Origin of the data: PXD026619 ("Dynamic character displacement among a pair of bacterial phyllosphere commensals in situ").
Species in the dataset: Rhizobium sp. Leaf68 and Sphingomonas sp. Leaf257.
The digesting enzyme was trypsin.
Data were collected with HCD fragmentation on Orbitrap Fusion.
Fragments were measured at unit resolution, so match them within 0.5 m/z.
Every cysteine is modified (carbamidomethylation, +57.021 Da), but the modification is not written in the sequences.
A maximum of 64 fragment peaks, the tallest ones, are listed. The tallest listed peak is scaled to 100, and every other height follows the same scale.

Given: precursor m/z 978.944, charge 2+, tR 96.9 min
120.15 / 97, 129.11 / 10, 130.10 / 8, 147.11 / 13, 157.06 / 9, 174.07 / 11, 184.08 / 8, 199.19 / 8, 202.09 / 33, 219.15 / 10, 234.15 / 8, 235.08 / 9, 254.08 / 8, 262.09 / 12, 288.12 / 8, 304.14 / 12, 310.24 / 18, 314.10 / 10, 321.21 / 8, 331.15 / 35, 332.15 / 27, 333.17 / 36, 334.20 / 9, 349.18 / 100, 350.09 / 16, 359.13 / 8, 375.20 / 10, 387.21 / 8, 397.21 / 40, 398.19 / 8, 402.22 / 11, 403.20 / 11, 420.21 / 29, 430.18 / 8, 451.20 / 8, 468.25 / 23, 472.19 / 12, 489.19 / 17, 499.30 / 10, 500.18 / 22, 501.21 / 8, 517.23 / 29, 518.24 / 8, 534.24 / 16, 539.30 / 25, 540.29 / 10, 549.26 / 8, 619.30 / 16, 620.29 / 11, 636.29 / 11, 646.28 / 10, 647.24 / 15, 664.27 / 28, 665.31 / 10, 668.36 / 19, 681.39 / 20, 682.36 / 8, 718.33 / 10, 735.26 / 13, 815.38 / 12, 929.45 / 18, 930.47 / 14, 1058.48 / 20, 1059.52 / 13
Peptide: NSFANFAFENFEAASYK
Estimated probability: 99%
Formula: C91H121N21O28 | Calculated mass: 1955.8690 Da | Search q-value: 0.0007 | Precursor neutral mass: 1955.873 Da | Order not shown by the fragments: N1-S2, A7-F8
Assigned peaks:
120.15 / 97 Imm-F, 129.11 / 10 y1-H2O, 130.10 / 8 none, 147.11 / 13 y1, 157.06 / 9 none, 174.07 / 11 a2, 184.08 / 8 b2-H2O, 199.19 / 8 none, 202.09 / 33 b2, 219.15 / 10 none, 234.15 / 8 none, 235.08 / 9 none, 254.08 / 8 none, 262.09 / 12 none, 288.12 / 8 none, 304.14 / 12 none, 310.24 / 18 y2, 314.10 / 10 none, 321.21 / 8 a3, 331.15 / 35 b3-H2O, 332.15 / 27 none, 333.17 / 36 none, 334.20 / 9 none, 349.18 / 100 b3, 350.09 / 16 b3 M+1, 359.13 / 8 none, 375.20 / 10 none, 387.21 / 8 none, 397.21 / 40 y3, 398.19 / 8 y3 M+1, 402.22 / 11 b4-H2O, 403.20 / 11 none, 420.21 / 29 b4, 430.18 / 8 none, 451.20 / 8 y4-NH3, 468.25 / 23 y4, 472.19 / 12 none, 489.19 / 17 none, 499.30 / 10 none, 500.18 / 22 none, 501.21 / 8 none, 517.23 / 29 b5-NH3, 518.24 / 8 b5-NH3 M+1, 534.24 / 16 b5, 539.30 / 25 y5, 540.29 / 10 y5 M+1, 549.26 / 8 none, 619.30 / 16 none, 620.29 / 11 none, 636.29 / 11 none, 646.28 / 10 none, 647.24 / 15 none, 664.27 / 28 b6-NH3, 665.31 / 10 b6-NH3 M+1, 668.36 / 19 y6, 681.39 / 20 b6, 682.36 / 8 b6 M+1, 718.33 / 10 none, 735.26 / 13 b7-NH3, 815.38 / 12 y7, 929.45 / 18 y8, 930.47 / 14 none, 1058.48 / 20 y9, 1059.52 / 13 y9 M+1